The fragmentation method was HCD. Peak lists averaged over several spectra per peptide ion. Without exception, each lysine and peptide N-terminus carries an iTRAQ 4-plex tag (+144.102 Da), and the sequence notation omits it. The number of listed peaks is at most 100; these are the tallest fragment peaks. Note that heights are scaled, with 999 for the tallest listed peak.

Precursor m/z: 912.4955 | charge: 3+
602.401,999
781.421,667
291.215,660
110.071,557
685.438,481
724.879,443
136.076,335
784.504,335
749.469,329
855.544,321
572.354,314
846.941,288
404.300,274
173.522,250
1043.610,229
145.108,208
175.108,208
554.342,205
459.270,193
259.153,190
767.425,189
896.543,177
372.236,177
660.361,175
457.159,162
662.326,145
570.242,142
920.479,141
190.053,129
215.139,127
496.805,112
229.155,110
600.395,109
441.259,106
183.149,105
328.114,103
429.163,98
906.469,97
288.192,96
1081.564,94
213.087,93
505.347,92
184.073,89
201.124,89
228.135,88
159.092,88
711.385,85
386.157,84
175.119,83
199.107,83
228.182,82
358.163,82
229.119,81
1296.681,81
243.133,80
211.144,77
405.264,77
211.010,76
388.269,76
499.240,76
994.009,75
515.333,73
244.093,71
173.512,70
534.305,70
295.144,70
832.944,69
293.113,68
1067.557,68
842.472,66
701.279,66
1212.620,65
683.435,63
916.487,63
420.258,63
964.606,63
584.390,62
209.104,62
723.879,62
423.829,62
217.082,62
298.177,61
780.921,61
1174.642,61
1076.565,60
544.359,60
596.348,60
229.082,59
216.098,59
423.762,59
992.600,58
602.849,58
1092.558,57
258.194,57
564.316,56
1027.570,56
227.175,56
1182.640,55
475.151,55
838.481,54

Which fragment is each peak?
110.071 immonium H
145.108 cleaved tag
199.107 int PT
201.124 int IS
209.104 int AH
213.087 int PD
215.139 int TI
227.175 int II
243.133 int EL
259.153 b1
291.215 y1
295.144 int FF
328.114 int PDD
358.163 int DEL
372.236 b2
404.300 y2
441.259 b3-H2O
457.159 int PDDE
459.270 b3
496.805 b8 2+
505.347 y3
544.359 a4
554.342 b4-H2O
570.242 int PDDEL
572.354 b4
584.390 y4-H2O
602.401 y4
602.849 b10 2+
660.361 b11 2+
685.438 b5
701.279 int PDDELM
724.879 b12 2+
749.469 y5
781.421 b13 2+
784.504 b6
846.941 b14 2+
855.544 b7
896.543 y6
920.479 b15 2+
964.606 a8
992.600 b8
994.009 b16 2+
1043.610 y7
1067.557 b17 2+
1174.642 y8
1182.640 y19 2+

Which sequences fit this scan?
NISIIVAHPDDELMFFFPTIK (99%)

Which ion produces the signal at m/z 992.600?
m/z 992.600 is labelled b8, which refers to the first 8 residues (NISIIVAH), charge 1+.

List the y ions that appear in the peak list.
y1, y2, y3, y4, y5, y6, y7, y8 and y19.

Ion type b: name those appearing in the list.
b1, b2, b3, b4, b5, b6, b7, b8, b10, b11, b12, b13, b14, b15, b16 and b17.